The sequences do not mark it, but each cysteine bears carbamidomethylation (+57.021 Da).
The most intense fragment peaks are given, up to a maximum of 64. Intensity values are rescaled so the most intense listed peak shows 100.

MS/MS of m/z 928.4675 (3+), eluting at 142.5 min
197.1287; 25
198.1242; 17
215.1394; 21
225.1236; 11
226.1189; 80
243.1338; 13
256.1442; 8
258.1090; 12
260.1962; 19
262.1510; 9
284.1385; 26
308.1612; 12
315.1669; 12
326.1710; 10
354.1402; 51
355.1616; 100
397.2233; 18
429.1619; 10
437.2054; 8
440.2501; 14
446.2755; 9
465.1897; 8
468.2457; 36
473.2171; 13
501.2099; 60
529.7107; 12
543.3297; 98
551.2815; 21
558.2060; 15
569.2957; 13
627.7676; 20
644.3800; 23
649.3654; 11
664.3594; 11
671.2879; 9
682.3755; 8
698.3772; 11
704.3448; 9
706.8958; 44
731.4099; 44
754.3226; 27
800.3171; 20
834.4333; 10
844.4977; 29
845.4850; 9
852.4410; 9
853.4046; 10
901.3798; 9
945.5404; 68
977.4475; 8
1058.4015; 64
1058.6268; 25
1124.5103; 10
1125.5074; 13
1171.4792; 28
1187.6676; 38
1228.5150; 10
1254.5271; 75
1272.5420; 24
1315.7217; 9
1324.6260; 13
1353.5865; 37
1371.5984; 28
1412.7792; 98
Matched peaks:
260.1962: y2
446.2755: y3
543.3297: y4
644.3800: y5
731.4099: y6
844.4977: y7
945.5404: y8
1058.6268: y9
1187.6676: y10
1315.7217: y11
1412.7792: y12
706.8958: y12 2+
354.1402: b3
501.2099: b4
800.3171: b7
465.1897: b8 2+
1058.4015: b9
529.7107: b9 2+
1171.4792: b10
1272.5420: b11
1371.5984: b12
649.3654: y11-H2O 2+
698.3772: y12-NH3 2+
1254.5271: b11-H2O
627.7676: b11-H2O 2+
1353.5865: b12-H2O
473.2171: a4
197.1287: internal VP
198.1242: internal PQ-CO
215.1394: internal LT
225.1236: internal EL-H2O
226.1189: internal PQ
243.1338: internal EL
256.1442: internal PW-CO
258.1090: internal QE
284.1385: internal PW
355.1616: internal PQE
397.2233: internal PWL
429.1619: internal PSDE
468.2457: internal PQEI
558.2060: internal PSDEE
569.2957: internal PQEIT
671.2879: internal PSDEEL
682.3755: internal PQEITL
Rank 1: DTHFPSDEELTVPQEITLSTPWLK
Probability: 99%
Not ruled out: n/a
Modifications: none
Monoisotopic mass: 2782.3701 Da
Share of listed intensity explained: 86%
Organism: Caenorhabditis elegans
Precursor neutral mass: 2782.381 Da

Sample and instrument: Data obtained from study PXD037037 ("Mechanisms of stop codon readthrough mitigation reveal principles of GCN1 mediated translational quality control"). Species in the dataset: Caenorhabditis elegans and Homo sapiens. The digest was prepared with trypsin. Instrument: Q Exactive HF; fragmentation: HCD.